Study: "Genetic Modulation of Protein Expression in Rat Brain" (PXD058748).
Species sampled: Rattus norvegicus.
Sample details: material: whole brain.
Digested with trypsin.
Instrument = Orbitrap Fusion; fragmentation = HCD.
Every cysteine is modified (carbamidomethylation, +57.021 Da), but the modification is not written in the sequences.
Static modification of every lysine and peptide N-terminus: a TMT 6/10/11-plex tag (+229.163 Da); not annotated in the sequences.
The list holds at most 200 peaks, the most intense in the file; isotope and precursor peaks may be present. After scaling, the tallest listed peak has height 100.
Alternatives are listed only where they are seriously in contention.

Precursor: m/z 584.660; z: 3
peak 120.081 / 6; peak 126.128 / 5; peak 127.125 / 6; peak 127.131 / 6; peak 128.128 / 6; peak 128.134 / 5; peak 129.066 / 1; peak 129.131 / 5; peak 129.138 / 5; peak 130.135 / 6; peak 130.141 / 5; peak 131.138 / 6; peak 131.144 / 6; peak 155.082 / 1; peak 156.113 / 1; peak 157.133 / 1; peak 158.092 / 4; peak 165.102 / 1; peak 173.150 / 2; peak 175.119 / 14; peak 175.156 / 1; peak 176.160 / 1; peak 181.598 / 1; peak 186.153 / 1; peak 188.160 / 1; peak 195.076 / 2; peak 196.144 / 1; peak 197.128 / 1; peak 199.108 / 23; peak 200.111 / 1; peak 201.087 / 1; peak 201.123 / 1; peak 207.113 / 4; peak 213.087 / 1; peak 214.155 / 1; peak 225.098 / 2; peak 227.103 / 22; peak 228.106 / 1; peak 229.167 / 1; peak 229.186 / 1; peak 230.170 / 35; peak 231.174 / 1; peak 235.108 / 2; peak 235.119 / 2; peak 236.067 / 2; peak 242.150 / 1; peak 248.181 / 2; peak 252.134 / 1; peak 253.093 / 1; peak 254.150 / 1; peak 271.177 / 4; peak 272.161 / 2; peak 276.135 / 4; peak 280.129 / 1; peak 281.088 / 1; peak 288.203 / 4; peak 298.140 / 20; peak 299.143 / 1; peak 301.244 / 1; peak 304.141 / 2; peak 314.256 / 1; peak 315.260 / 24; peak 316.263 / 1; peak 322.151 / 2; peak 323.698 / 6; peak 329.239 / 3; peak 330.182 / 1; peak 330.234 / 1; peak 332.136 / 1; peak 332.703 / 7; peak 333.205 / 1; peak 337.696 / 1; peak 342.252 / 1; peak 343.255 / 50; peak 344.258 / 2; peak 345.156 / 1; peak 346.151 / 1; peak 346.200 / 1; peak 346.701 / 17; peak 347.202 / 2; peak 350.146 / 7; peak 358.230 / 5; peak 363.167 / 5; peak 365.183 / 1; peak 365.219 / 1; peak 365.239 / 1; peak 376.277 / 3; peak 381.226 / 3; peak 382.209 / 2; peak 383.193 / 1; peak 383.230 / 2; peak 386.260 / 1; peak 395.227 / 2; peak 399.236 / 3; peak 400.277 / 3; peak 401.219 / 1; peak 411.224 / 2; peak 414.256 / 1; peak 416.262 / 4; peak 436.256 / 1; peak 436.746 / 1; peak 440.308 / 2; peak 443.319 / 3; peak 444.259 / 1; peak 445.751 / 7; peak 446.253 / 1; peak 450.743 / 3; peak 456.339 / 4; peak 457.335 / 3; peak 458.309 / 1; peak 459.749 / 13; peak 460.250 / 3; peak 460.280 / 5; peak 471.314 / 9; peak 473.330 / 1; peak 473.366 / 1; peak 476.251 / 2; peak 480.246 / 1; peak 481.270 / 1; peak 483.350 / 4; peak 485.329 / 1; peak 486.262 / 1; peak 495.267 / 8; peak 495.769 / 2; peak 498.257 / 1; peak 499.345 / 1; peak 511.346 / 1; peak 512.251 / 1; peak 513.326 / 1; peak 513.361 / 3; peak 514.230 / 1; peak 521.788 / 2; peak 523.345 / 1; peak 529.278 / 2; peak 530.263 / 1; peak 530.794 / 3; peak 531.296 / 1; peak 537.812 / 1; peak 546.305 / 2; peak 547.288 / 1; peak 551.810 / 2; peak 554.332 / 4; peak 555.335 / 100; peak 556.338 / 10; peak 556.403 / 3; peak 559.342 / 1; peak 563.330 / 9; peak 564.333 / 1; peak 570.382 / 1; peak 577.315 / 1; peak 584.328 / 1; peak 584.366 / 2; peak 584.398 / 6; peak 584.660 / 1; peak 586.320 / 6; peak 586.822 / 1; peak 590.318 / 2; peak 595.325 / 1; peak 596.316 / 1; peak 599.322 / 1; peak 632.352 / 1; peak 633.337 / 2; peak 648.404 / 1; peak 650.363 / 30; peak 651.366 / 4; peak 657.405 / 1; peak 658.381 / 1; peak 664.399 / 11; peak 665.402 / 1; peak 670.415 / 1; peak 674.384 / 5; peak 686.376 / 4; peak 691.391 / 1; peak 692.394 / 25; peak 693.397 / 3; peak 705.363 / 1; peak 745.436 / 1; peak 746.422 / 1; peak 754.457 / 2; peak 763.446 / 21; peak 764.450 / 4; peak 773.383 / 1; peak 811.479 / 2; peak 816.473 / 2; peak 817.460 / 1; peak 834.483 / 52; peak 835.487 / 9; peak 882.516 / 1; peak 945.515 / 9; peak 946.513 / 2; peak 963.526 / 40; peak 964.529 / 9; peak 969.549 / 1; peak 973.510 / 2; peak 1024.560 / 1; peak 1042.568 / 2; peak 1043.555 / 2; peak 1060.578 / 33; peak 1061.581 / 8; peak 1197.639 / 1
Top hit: IPDHPEALSFQIR
Assignment confidence: 0.99
Other possibilities: n/a
PTMs: only the fixed ones
Matched intensity: 82%
Backbone bonds with an ion: 12 of 12
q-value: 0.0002
Residues the ladder does not order: none
Peak annotations:
120.081: Imm-F
126.128: tag reporter
127.125: tag reporter
127.131: tag reporter
128.128: tag reporter
128.134: tag reporter
129.131: tag reporter
129.138: tag reporter
130.135: tag reporter
130.141: tag reporter
131.138: tag reporter
131.144: tag reporter
158.092: y1-NH3+
175.119: y1+
199.108: internal-PE-CO
200.111: internal-PE-CO 13C
201.087: internal-EA
201.123: internal-LS
207.113: internal-SF-CO
213.087: internal-PD
214.155: internal-QI-CO
225.098: internal-DH-CO
227.103: internal-PE
228.106: internal-PE 13C
230.170: cleaved tag
231.174: cleaved tag 13C
235.108: internal-SF
235.119: internal-HP
242.150: internal-QI
253.093: internal-DH
254.150: internal-ALS-H2O
271.177: y2-NH3+
272.161: internal-ALS
276.135: internal-FQ
280.129: internal-PEA-H2O
288.203: y2+
298.140: internal-PEA
299.143: internal-PEA 13C
315.260: a1+
316.263: a1+ 13C
337.696: b4-H2O++
343.255: b1+
344.258: b1+ 13C
345.156: internal-SFQ-H2O
346.701: b4++
347.202: b4++ 13C
350.146: internal-PDH
363.167: internal-SFQ
395.227: b5++
399.236: y3-NH3+
411.224: internal-PEAL
416.262: y3+
440.308: b2+
450.743: b6-H2O++
459.749: b6++
460.250: b6++ 13C
476.251: internal-LSFQ
486.262: b7-H2O++
495.267: b7++
495.769: b7++ 13C
498.257: internal-PEALS
521.788: y9-H2O++
530.794: y9++
531.296: y9++ 13C
546.305: y4-NH3+
551.810: b8++
555.335: b3+
556.338: b3+ 13C
563.330: y4+
564.333: y4+ 13C
584.660: precursor+++
586.320: b9-H2O++
586.822: b9-H2O++ 13C
590.318: y10-H2O++
595.325: b9++
599.322: y10++
632.352: y5-H2O+
633.337: y5-NH3+
650.363: y5+
651.366: y5+ 13C
664.399: a4+
665.402: a4+ 13C
674.384: b4-H2O+
692.394: b4+
693.397: b4+ 13C
705.363: y12++
745.436: y6-H2O+
746.422: y6-NH3+
763.446: y6+
764.450: y6+ 13C
816.473: y7-H2O+
817.460: y7-NH3+
834.483: y7+
835.487: y7+ 13C
945.515: y8-H2O+
946.513: y8-H2O+ 13C
963.526: y8+
964.529: y8+ 13C
1042.568: y9-H2O+
1043.555: y9-NH3+
1060.578: y9+
1061.581: y9+ 13C
1197.639: y10+